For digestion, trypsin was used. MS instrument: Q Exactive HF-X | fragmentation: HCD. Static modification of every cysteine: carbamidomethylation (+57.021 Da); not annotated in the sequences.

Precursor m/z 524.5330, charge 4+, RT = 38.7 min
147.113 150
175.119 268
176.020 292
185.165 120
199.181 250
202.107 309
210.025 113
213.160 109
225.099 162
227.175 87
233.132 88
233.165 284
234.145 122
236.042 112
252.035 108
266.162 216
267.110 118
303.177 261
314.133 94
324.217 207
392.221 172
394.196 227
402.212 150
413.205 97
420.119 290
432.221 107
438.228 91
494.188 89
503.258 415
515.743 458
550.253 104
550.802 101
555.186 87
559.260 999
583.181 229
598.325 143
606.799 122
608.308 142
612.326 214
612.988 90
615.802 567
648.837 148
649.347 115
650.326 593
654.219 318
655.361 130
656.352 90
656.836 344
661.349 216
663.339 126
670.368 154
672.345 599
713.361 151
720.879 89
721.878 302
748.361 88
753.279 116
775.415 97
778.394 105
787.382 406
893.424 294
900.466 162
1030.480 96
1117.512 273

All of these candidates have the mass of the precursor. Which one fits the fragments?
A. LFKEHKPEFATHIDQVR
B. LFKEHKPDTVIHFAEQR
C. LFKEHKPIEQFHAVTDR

Answer: B, LFKEHKPDTVIHFAEQR. b and y ions matched: 8 for A, 17 for B and 8 for C.

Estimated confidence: confident
Ions assigned: 175.119 y1 | 233.165 a2 | 303.177 y2 | 314.133 PDT internal | 394.196 y6^2 | 413.205 PDTV internal | 432.221 y3 | 438.228 y11^3 | 503.258 y4 | 550.802 y9^2 | 598.325 b10^2 | 608.308 y10^2 | 612.326 y15^3 | 650.326 y5 | 655.361 b5 | 656.836 y11^2 | 661.349 y16^3 | 720.879 y12^2 | 787.382 y6 | 900.466 y7
Apparently also in the isolation window: CSGDYAVLISHDEEKGTSK [z=4] - 147.113 y1 | 234.145 y2 | 420.119 b4 | 583.181 b5 | 649.347 y6 | 654.219 b6 | 778.394 y7 | 893.424 y8 | 1030.480 y9 | 1117.512 y10